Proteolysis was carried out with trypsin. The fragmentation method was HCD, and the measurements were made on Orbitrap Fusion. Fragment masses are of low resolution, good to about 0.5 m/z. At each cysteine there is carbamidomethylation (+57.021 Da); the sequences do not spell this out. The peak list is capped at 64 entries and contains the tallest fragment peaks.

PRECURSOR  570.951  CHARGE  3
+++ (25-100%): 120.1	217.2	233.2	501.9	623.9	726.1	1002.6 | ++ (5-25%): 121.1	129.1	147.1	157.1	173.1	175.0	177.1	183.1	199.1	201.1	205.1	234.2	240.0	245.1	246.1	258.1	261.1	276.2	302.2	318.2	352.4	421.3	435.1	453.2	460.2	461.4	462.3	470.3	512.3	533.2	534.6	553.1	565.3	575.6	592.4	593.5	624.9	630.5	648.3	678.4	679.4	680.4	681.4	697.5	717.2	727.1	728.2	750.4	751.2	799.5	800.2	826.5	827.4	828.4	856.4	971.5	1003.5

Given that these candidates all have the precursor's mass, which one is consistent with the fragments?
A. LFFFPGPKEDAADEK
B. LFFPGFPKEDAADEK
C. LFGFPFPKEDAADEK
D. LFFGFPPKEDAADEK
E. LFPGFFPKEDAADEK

The answer is C.

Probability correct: 99%
Annotation: 120.1 immonium F, 129.1 y1-H2O, 147.1 y1, 233.2 a2, 261.1 b2, 276.2 y2, 318.2 b3, 453.2 y8^2+, 501.9 y9^2+, 533.2 y5, 575.6 y10^2+, 623.9 y11^2+, 648.3 y6, 697.5 y12^2+, 726.1 y13^2+, 799.5 y14^2+, 1002.6 y9, 1003.5 y9 isotope